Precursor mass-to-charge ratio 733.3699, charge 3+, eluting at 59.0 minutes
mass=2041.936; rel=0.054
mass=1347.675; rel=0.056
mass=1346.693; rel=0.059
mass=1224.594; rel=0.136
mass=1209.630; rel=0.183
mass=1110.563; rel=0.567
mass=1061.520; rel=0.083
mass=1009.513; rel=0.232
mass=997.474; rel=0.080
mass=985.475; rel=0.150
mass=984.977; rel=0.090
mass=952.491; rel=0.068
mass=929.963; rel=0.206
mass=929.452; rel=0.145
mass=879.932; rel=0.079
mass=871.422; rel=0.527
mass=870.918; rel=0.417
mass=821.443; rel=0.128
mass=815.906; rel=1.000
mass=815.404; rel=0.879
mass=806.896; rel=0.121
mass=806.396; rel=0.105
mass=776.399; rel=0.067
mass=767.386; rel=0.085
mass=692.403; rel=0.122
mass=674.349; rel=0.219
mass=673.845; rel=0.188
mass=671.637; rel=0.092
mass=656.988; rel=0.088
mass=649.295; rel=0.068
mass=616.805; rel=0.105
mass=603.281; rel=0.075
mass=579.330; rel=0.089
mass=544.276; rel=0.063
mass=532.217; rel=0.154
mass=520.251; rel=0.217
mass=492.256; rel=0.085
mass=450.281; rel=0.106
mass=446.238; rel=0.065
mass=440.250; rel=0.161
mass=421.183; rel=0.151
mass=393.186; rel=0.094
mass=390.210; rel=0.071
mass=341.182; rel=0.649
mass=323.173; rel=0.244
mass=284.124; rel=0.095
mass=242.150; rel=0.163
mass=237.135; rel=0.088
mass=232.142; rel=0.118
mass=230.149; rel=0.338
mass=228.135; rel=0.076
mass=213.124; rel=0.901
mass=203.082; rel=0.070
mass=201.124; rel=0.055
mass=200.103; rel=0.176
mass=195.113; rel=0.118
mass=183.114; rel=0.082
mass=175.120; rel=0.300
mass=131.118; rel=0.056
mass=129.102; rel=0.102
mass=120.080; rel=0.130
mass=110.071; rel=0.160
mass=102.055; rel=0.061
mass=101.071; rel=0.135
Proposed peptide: (+27.99)-LAQVEPGEHVTGMELEFKR - 0.85
Modified residues: formylation on the N-terminus
Chemical formula: C96H152N26O31S
Precursor error: +1.9 ppm
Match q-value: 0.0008
Measured neutral mass: 2197.088 Da
Stretches of unproven order: L1-A2, P6-E8, F17-K18
Fragment annotation:
101.071 → Imm-Q
102.055 → Imm-E
110.071 → Imm-H
120.080 → Imm-F
175.120 → y1
183.114 → int VT-H2O
195.113 → b2-H2O
200.103 → int AQ
201.124 → int VT
213.124 → b2
228.135 → int QV
237.135 → int HV
284.124 → int EPG
323.173 → b3-H2O
341.182 → b3
421.183 → int PGEH
440.250 → b4
450.281 → y3
520.251 → int PGEHV
579.330 → y4
673.845 → y11²⁺
674.349 → y11²⁺ isotope
692.403 → y5
806.396 → y14-H2O²⁺
806.896 → y14-NH3²⁺
815.404 → y14²⁺
815.906 → y14²⁺ isotope
821.443 → y6
870.918 → y15-H2O²⁺
871.422 → y15-NH3²⁺
879.932 → y15²⁺
929.452 → y16²⁺
952.491 → y7
984.977 → y17-NH3²⁺
985.475 → y17-NH3²⁺ isotope
1009.513 → y8
1110.563 → y9
1209.630 → y10
1346.693 → y11

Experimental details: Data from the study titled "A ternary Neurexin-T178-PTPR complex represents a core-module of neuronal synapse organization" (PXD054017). Organisms in this study: Mus musculus and Rattus norvegicus. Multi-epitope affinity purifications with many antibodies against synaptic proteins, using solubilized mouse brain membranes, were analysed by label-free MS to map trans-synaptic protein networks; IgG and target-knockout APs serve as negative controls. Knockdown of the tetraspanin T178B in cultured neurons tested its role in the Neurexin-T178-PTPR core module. Digestion protease: trypsin.